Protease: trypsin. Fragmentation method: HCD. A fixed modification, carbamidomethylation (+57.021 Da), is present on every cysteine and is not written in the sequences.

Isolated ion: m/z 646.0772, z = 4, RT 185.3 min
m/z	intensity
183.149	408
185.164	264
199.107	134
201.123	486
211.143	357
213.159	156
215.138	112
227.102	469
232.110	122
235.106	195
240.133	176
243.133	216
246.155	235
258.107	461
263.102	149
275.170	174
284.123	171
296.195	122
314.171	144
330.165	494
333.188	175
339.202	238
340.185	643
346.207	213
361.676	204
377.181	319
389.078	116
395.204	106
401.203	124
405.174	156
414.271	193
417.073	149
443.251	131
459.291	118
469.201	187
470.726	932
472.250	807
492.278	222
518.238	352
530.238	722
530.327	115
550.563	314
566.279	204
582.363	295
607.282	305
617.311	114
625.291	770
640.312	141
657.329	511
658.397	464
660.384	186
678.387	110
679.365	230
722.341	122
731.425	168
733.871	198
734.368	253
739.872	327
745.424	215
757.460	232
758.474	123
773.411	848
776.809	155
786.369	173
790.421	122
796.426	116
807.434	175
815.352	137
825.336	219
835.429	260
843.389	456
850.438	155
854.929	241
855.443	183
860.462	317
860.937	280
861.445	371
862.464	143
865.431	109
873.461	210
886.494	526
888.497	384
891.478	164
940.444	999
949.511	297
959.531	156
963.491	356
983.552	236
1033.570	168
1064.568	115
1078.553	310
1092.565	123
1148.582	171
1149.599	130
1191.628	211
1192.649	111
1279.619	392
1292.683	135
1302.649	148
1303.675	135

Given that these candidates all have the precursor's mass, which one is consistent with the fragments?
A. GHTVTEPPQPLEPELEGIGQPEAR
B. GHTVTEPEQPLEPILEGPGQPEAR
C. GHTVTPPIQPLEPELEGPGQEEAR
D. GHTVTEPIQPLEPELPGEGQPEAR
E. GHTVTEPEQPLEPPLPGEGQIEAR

D, that is, GHTVTEPIQPLEPELPGEGQPEAR. Matching b and y ions: 7 for A, 9 for B, 4 for C, 16 for D and 5 for E.

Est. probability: 99%
Fragment ions: 246.155 -> y2; 284.123 -> PGE internal; 330.165 -> VTE internal; 339.202 -> PIQ internal; 340.185 -> EPI internal; 361.676 -> b7 2+; 395.204 -> b4; 469.201 -> PGEGQ internal; 470.726 -> y9 2+; 472.250 -> y4; 566.279 -> PLEPE internal; 607.282 -> b6-H2O; 625.291 -> b6; 640.312 -> y12 2+; 657.329 -> y6; 679.365 -> PLEPEL internal; 722.341 -> b7; 786.369 -> y7; 807.434 -> a8; 835.429 -> b8; 843.389 -> y8; 860.937 -> b16-H2O 2+; 861.445 -> b16-NH3 2+; 865.431 -> y16-NH3 2+; 940.444 -> y9; 963.491 -> b9; 1279.619 -> y12; 1302.649 -> b12